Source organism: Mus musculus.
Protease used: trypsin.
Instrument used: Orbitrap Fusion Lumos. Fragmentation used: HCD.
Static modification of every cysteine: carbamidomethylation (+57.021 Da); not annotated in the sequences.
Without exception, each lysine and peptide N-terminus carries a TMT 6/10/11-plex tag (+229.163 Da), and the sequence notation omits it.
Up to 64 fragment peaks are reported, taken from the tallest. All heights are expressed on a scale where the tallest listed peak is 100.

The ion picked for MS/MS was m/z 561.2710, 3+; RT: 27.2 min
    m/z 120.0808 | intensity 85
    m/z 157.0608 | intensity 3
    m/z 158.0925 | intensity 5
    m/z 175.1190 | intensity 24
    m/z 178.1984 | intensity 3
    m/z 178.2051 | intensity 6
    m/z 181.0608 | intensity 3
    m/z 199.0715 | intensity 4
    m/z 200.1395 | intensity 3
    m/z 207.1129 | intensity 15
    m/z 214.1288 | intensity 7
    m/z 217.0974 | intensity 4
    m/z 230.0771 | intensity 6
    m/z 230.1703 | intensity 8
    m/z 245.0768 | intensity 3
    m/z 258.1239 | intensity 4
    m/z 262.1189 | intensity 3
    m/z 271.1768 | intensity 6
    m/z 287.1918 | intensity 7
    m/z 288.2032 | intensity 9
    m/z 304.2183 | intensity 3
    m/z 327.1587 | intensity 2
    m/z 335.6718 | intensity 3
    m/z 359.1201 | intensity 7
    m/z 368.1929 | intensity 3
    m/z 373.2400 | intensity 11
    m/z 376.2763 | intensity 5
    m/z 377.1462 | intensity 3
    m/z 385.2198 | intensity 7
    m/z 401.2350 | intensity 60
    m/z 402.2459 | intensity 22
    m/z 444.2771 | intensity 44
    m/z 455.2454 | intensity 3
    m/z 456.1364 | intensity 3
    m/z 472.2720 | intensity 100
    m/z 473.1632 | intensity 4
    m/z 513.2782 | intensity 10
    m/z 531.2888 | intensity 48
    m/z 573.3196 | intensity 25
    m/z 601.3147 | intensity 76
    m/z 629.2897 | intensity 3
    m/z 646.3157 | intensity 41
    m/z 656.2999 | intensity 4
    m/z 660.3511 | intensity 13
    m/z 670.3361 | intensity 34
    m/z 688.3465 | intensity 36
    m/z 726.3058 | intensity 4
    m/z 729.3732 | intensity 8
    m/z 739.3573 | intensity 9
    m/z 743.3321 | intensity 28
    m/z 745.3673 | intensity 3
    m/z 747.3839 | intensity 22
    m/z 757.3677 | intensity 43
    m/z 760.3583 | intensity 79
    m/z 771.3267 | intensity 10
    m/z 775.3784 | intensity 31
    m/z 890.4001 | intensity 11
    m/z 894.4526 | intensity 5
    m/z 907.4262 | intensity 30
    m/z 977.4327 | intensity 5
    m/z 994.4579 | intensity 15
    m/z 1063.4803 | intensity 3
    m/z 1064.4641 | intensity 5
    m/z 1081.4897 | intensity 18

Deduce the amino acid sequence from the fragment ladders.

The precursor appears at m/z 561.2710 with charge 3+; its neutral mass is 1680.791 Da.

y ladder as read from the C-terminus, with water plus a proton (19.018) as the base:
y1 175.1190: +156.1012 = R
y2 288.2032: +113.0842 = L/I
y3 402.2459: +114.0427 = N
y4 531.2888: +129.0429 = E
y5 646.3157: +115.0269 = D
y6 760.3583: +114.0426 = N
y7 907.4262: +147.0679 = F
y8 994.4579: +87.0317 = S
y9 1081.4897: +87.0318 = S
Last y ion to whole peptide (MH+): 600.31 = residues not identified by this step

Starting from a proton (1.007), the b series reads from the N-terminus:
b1 287.1918: +286.1845 = G with the terminal +229.16
b2 401.2350: +114.0432 = N
b3 472.2720: +71.0370 = A
b4 601.3147: +129.0427 = E
b5 688.3465: +87.0318 = S
b6 775.3784: +87.0319 = S

The spectrum matches GNAESSFNDENLR, whose calculated mass is 1680.791 Da. The steps do not tell L from I, so the letters chosen there are not shown by the ladders.

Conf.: 0.99
Fragment ions:
175.1190 y1
288.2032 y2
402.2459 y3
531.2888 y4
646.3157 y5
760.3583 y6
907.4262 y7
994.4579 y8
1081.4897 y9
287.1918 b1
401.2350 b2
472.2720 b3
601.3147 b4
688.3465 b5
775.3784 b6
158.0925 y1-17
271.1768 y2-17
385.2198 y3-17
513.2782 y4-18
629.2897 y5-17
743.3321 y6-17
890.4001 y7-17
977.4327 y8-17
1063.4803 y9-18
1064.4641 y9-17
455.2454 b3-17
670.3361 b5-18
757.3677 b6-18
373.2400 a2
444.2771 a3
573.3196 a4
660.3511 a5
747.3839 a6
230.0771 internal-ND
245.0768 internal-DE
262.1189 internal-FN
359.1201 internal-NDE
377.1462 internal-FND
473.1632 internal-NDEN
120.0808 imm F
230.1703 cleaved tag